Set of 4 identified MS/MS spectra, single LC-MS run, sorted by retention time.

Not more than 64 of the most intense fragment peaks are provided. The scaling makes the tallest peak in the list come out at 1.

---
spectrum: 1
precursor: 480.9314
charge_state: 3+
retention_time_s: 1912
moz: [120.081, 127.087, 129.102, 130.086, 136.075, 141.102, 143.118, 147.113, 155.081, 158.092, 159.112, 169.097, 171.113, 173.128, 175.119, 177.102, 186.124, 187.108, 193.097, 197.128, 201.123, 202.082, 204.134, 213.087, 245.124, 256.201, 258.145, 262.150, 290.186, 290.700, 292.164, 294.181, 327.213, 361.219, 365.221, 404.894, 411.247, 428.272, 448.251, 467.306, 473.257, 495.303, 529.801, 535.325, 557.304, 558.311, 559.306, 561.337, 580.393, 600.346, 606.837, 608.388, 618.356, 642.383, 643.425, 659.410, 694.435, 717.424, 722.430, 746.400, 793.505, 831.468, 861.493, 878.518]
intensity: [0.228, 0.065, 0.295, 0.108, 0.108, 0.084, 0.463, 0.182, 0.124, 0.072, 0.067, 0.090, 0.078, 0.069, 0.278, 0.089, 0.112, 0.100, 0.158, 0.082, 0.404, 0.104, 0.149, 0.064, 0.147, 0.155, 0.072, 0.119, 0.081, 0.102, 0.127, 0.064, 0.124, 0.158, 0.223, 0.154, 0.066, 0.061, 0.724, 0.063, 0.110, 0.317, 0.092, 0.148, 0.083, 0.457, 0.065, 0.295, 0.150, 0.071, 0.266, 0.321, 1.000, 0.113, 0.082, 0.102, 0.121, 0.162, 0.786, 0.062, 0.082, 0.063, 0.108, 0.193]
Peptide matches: {"DIPGLTDTTVPRR": "very high, 98%"}
Labelled peaks:
y1-NH3: 158.092
y1: 175.119
a2: 201.123
y6++: 365.221
y11+++: 404.894
y3-NH3: 411.247
y3: 428.272
y8++: 473.257
y9++: 529.801
y10++: 558.311
y11++: 606.837

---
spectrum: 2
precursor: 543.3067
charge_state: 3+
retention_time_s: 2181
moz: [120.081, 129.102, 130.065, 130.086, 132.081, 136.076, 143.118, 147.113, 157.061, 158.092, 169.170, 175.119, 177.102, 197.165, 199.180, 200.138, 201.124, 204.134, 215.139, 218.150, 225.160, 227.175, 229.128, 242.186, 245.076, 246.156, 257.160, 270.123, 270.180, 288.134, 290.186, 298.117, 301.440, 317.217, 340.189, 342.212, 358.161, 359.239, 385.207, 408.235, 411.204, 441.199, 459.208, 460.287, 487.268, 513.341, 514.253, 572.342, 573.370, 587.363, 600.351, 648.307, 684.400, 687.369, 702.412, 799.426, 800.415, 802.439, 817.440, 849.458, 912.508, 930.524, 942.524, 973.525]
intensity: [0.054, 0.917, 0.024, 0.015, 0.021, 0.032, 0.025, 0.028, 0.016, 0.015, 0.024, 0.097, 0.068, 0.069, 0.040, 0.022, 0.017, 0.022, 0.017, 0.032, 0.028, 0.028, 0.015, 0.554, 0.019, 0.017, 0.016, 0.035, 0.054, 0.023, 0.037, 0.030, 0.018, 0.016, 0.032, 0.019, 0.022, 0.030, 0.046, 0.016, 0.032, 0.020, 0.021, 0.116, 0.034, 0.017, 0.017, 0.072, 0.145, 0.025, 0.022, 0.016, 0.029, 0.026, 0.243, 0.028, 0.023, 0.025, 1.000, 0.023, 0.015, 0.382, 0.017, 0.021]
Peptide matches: {"EWLLLSAKDPSAVAK": "high, 90%"}
Labelled peaks:
y1-H2O: 129.102
y1-NH3: 130.086
y1: 147.113
y2-H2O: 200.138
y2-NH3: 201.124
y2: 218.150
a2: 288.134
b2-H2O: 298.117
y3: 317.217
y8++: 408.235
b3-H2O: 411.204
y10++: 487.268
y6: 572.342
y12++: 600.351
y7: 687.369
y10: 973.525

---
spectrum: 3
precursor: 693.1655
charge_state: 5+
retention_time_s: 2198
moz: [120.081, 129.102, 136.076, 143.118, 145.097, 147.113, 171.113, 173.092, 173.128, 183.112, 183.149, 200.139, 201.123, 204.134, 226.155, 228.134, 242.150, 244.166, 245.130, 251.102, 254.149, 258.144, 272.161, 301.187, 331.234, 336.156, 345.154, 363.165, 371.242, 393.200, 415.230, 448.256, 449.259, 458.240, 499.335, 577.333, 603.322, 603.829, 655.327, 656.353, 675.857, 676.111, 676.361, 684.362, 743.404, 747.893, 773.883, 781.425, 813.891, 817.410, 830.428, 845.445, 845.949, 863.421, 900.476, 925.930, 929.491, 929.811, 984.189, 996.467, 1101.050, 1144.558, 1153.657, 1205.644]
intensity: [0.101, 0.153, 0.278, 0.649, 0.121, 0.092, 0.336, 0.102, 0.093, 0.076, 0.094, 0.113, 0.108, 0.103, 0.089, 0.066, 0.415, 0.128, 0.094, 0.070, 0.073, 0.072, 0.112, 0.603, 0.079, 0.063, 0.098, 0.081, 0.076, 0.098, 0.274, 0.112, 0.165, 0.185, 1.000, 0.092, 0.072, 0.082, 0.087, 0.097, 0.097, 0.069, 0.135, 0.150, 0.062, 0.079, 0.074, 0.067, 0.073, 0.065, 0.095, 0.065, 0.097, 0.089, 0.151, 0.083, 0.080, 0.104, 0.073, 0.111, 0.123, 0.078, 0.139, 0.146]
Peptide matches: {"GIAVTAYSPLGSPDRPWAKPEDPSLLEDPRVK": "high, 90%"}
Labelled peaks:
y1-H2O: 129.102
imm(Y): 136.076
a2: 143.118
y1: 147.113
b2: 171.113
b3: 242.150
int(AVT-H2O): 254.149
int(LGS): 258.144
int(AVT): 272.161
int(TAY): 336.156
y4: 499.335
y10++: 577.333
int(PSLLED): 655.327
b7: 676.361
y6: 743.404
y13++: 747.893
y22+++: 830.428
y24+++: 900.476
y25+++: 929.491
y10: 1153.657

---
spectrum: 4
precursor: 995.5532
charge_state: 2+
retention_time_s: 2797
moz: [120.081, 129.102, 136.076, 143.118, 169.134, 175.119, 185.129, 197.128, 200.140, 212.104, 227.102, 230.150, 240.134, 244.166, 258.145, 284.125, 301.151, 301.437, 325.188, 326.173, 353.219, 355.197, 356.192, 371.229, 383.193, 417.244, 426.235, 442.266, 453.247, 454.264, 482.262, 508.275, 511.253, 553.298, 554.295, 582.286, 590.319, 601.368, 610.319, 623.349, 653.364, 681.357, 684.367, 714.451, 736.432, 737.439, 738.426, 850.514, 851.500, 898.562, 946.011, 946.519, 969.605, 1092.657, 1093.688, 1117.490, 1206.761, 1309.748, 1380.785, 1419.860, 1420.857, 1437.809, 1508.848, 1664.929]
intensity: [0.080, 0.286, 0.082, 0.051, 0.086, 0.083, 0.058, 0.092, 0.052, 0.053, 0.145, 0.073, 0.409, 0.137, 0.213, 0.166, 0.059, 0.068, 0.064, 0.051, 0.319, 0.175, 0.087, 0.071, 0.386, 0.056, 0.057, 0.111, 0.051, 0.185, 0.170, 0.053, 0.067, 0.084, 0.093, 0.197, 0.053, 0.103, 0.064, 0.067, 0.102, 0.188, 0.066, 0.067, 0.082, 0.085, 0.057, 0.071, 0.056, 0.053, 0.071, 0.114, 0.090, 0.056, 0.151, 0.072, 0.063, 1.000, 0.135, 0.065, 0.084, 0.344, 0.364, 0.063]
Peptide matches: {"VPEGVAGAPNEAALLALLER": "very high, 99%"}
Species: Equus caballus
Labelled peaks:
a2: 169.134
y1: 175.119
int(AL): 185.129
b2: 197.128
int(PN): 212.104
int(PE): 227.102
int(PEG): 284.125
b3: 326.173
a4: 355.197
b4: 383.193
y3: 417.244
a5: 454.264
b5: 482.262
int(PEGVAG): 511.253
b6: 553.298
y5: 601.368
b7: 610.319
a8: 653.364
b8: 681.357
y6: 714.451
y19++: 946.011
y19++ 13C: 946.519
y9: 969.605
y12: 1309.748
y13: 1380.785
y14: 1437.809
y15: 1508.848
y17: 1664.929

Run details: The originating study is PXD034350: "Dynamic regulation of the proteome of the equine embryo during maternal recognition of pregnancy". The sample was sourced from Equus caballus. Embryo samples concentrated on 10K Amicon filters, short SDS-PAGE, in-gel reduction, alkylation, LysC and trypsin digestion; nano-LC on a 50 cm C18 EasySpray column coupled to a Q Exactive HF-X, data-dependent acquisition, MaxQuant analysis. Sample conditions: material: embryo (conceptus). The peptides come from proteins digested with trypsin. Fragmented using HCD.